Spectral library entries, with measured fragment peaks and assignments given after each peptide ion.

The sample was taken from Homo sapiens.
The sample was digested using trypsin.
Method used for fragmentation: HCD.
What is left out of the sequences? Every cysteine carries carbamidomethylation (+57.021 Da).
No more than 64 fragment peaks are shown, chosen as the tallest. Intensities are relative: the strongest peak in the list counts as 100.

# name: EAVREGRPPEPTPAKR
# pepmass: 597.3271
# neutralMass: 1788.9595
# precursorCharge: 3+
m/z	height	label
129.102	12.3
166.061	4.8
173.128	8.1
175.119	87.0	y1
201.087	7.2	b2
201.123	8.4
216.097	8.2
235.118	17.1
297.191	4.7	int. PAK
311.170	7.1
317.145	6.0
399.714	22.1	b7 2+
412.217	4.9
430.228	7.0
439.725	5.6	b8-NH3 2+
450.209	6.9
454.561	8.2
456.253	4.9	b4
456.738	8.2
471.302	7.3	y4
496.779	20.2	y9 2+
519.254	6.1
524.924	5.0
525.257	9.6
547.290	17.5
548.638	5.5
554.311	26.2	y15 3+
559.940	15.9
561.288	51.6	b10 2+
564.283	5.9
577.317	11.7
582.650	26.2
585.300	6.4	b5
585.651	10.3
585.983	13.3
591.323	52.5	prec-H2O 3+
591.655	100.0	prec-NH3 3+
603.338	21.6	y11 2+
623.807	4.5
632.813	20.8
660.334	5.0	b12 2+
667.859	15.2	y12 2+
669.402	55.9	y6
672.333	10.6
681.339	76.0
731.864	17.2
737.396	14.7	y13-NH3 2+
744.382	9.5	b14 2+
752.899	5.4
753.395	5.7
756.401	5.7
781.393	14.9	b7-NH3
786.941	9.1
787.373	10.8
795.892	6.6
798.417	7.3	b7
799.422	7.3	b15-H2O 2+
808.429	98.0	b15 2+
817.441	7.0
839.407	19.4
912.469	33.9
992.551	13.8	y9
1040.526	4.7
1127.560	17.2
$$$$
Assignment confidence: 0.99

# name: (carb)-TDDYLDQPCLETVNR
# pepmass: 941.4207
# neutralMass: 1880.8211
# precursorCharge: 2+
m/z	height	label
117.066	2.0	a1
120.081	8.6
127.050	2.5
129.102	6.4
130.086	3.2
136.076	30.8	immonium Y
141.102	2.1
145.061	12.9	b1
147.113	4.8
175.119	16.2	y1
185.093	1.9
201.123	2.7	int. TV
217.082	2.1
242.077	5.3	b2-H2O
248.160	2.4
249.160	2.0
251.103	7.9	int. DY-CO
258.091	2.3	int. PC
260.088	2.7	b2
279.098	3.0	int. DY
289.162	17.2	y2
309.156	1.9
332.108	26.7
345.140	2.2
357.106	1.9	b3-H2O
369.122	1.9
373.221	2.6
375.115	72.9	b3
388.230	6.6	y3
392.182	3.0	int. DYL
394.124	9.9	int. DDY
419.240	8.4
489.278	21.2	y4
495.171	2.3
500.217	3.1	int. PCLE
510.185	15.1	a4
538.178	45.7	b4
550.268	1.9	y9-NH3 2+
558.748	5.9
618.319	12.6	y5
621.320	2.2
651.262	7.1	b5
714.901	1.9
731.402	5.9	y6
827.801	1.9
892.446	2.2
892.924	8.5
975.430	2.9
988.488	100.0	y8
1028.529	2.0
1053.056	1.9
1075.486	2.0
1090.395	1.8
1099.517	7.5	y9-NH3
1116.509	8.0
1116.529	8.2
1117.499	6.7
1142.600	2.7
1214.547	3.3	y10-NH3
1231.573	28.2	y10
1344.656	16.9	y11
1354.157	2.1
1666.858	1.9
1913.008	1.8
$$$$
Assignment confidence: 0.99

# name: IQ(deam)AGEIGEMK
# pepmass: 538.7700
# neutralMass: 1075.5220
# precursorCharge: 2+
m/z	height	label
110.072	8.9
120.081	7.1
129.103	13.6	y1-H2O
130.087	8.7	y1-NH3
133.086	6.2
136.076	11.3
147.113	16.0	y1
167.056	2.5
173.093	2.0
175.120	7.5
185.093	1.8
187.073	9.2	int. GE
195.077	2.1
197.129	3.1
201.124	7.6
215.140	89.1	a2
223.156	8.9
229.119	8.1
243.135	59.8	b2
243.159	2.3
244.165	5.1
251.152	9.8
258.109	9.9	int. Q(deam)AG
264.981	8.5
278.154	17.2	y2
299.063	10.4
300.064	11.0
300.156	2.7	int. GEI
301.061	17.0
306.992	26.1
310.177	9.2
314.171	2.8	b3
346.977	1.9
369.138	2.0
387.153	1.9	int. Q(deam)AGE
389.187	4.6	y3-H2O
400.232	3.0
407.197	2.4	y3
417.037	6.6
425.769	2.0
426.269	2.3
454.974	9.9
464.218	27.3	y4
464.959	4.9
473.236	4.2
481.720	2.4
503.296	3.1
521.213	2.3
557.260	7.7
577.307	18.2	y5
616.380	11.4
672.400	5.8
688.312	6.2
706.349	2.5	y6
707.349	2.6
735.355	2.2
746.435	3.1
763.366	26.4	y7
828.495	18.9
834.405	100.0	y8
865.389	2.4
941.578	6.8
945.438	10.2	y9-H2O
963.450	34.3	y9
$$$$
Assignment confidence: 0.99

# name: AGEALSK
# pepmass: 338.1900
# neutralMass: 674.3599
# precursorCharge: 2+
m/z	height	label
111.270	4.0
111.277	10.7
120.083	24.3
122.083	5.7
129.068	36.6	b2
129.104	58.0	y1-H2O
130.088	23.0	y1-NH3
136.063	5.9
145.675	4.5
147.115	32.0	y1
159.078	4.9	int. GE-CO
159.368	4.8
161.319	4.3
163.732	4.1
167.083	10.8
171.115	5.0
175.121	6.9
177.104	6.7
185.130	5.4	int. AL
187.073	26.5	int. GE
195.079	14.6
201.090	9.1	int. EA
205.101	6.4
216.137	32.6	y2-H2O
233.041	13.1
234.148	94.9	y2
246.970	4.8
258.112	32.3	b3
284.583	5.5
298.168	6.3
301.190	6.4
305.995	8.9
309.839	6.2
347.233	13.3	y3
384.672	6.4
418.270	55.1	y4
445.108	28.2
527.913	6.2
529.307	24.6	y5-H2O
547.316	28.6	y5
604.338	100.0	y6
$$$$
Assignment confidence: 0.99